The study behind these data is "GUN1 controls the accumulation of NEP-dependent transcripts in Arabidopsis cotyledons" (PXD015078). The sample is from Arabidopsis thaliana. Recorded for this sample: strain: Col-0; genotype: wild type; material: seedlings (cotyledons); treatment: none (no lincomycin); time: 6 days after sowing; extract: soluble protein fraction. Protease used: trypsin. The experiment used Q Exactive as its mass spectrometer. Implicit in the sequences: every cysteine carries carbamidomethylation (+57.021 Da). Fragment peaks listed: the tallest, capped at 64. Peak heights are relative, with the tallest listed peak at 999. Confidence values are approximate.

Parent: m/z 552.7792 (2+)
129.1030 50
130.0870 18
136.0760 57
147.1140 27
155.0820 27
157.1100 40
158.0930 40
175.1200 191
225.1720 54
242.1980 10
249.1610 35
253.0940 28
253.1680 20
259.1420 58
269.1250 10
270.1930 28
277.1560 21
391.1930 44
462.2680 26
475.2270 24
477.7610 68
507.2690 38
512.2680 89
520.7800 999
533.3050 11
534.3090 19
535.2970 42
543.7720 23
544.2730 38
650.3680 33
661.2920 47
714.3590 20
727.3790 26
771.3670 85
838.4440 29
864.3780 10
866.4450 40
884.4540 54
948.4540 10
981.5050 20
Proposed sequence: RLPAM[+15.9949]ESER
Certainty: 99%
Chemical formula: C44H77N15O16S; Calculated mass: 1103.5393 Da; Mass error: +4.1 ppm; Intensity explained: 65%; Bonds covered: 4 of 8; Protein match: COP9 signalosome complex subunit 6a (CSN6A, Q8W206); Location: 257-265; Taxon: Arabidopsis thaliana; Order taken from the database: P3-E6, S7-E8
Assignments:
mz,ion
175.1200,y1
391.1930,y3
948.4540,y8
270.1930,b2
714.3590,b6
157.1100,y1-H2O
158.0930,y1-NH3
771.3670,y7-CH4SO
884.4540,y8-CH4SO
253.1680,b2-NH3
650.3680,b6-CH4SO
242.1980,a2
520.7800,parent-CH4SO²⁺
543.7720,parent-H2O²⁺
544.2730,parent-NH3²⁺